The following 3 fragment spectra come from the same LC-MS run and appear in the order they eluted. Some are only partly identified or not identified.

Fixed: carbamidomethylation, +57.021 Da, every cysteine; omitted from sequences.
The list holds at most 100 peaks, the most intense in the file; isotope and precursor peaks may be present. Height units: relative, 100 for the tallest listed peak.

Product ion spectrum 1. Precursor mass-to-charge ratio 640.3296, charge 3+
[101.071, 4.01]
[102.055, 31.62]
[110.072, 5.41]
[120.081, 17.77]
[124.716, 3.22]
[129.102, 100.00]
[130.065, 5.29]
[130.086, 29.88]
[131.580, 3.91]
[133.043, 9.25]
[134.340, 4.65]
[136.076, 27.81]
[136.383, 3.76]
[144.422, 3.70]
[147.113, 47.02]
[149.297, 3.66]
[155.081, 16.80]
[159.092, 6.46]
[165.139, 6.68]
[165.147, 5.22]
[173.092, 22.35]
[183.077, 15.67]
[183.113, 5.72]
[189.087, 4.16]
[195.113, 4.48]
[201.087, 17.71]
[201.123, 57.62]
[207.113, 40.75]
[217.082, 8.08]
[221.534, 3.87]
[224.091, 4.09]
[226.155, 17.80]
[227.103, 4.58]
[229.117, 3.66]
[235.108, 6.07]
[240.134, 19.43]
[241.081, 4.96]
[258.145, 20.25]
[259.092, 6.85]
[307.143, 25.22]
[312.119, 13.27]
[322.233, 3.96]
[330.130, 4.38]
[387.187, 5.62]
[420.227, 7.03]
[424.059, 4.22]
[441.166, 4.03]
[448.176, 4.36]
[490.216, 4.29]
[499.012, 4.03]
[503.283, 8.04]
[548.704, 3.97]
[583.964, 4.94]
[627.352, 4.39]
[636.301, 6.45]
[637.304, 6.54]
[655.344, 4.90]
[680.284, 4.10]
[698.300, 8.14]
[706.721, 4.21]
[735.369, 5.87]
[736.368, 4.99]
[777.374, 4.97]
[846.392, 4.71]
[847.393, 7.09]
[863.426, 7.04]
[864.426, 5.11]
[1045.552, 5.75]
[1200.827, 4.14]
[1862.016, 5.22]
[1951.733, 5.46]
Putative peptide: unknown

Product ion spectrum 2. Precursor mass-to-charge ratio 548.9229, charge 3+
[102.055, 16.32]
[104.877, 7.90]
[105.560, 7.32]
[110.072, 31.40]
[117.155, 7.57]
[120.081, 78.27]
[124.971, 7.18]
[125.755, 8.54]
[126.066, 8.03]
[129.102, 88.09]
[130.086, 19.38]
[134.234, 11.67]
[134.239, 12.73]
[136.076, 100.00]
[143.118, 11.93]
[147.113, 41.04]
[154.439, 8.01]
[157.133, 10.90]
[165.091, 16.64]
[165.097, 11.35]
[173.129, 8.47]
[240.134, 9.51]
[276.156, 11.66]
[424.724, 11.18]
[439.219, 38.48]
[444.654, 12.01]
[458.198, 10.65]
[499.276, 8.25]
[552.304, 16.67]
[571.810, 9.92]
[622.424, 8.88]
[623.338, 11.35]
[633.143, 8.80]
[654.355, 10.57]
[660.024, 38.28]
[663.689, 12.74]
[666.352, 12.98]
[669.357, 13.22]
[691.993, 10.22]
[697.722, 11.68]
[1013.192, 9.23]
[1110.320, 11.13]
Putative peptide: none found

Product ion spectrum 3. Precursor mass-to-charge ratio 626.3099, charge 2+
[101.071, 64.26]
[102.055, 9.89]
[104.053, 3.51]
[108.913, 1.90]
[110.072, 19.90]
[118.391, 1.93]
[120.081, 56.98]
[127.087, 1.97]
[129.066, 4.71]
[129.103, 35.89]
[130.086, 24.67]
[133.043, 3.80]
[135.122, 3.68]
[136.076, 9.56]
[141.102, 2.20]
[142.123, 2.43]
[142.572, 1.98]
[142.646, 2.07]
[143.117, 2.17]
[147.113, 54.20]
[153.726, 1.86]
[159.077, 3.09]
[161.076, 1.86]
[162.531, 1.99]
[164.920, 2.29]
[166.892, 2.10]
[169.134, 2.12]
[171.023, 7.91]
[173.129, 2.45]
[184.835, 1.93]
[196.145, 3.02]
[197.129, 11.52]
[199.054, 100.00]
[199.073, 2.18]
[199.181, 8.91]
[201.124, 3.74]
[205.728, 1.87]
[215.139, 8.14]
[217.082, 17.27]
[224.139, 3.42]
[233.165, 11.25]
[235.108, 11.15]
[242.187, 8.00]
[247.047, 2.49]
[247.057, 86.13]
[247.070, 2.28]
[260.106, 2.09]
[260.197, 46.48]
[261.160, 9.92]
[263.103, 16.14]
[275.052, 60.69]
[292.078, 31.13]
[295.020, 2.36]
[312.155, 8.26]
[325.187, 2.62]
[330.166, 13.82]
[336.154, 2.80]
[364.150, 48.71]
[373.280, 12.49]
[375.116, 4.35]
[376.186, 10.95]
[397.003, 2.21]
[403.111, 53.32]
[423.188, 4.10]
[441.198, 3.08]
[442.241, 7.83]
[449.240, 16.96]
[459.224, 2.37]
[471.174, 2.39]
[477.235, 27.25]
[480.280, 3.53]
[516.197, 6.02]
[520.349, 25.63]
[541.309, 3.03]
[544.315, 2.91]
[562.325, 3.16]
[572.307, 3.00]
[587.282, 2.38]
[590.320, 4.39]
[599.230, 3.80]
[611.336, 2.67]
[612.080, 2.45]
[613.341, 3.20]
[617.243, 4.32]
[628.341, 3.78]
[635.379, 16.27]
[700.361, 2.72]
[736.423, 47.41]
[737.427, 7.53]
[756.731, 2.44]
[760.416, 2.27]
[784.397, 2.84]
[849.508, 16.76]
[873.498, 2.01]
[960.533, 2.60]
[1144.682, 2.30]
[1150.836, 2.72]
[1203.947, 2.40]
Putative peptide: unassigned

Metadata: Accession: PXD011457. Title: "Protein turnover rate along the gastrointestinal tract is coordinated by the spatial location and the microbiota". Derived from Mus musculus. Experimental condition: fraction: SAX fraction pH 3. Enzymatic digestion was performed using trypsin. The data were collected using HCD fragmentation.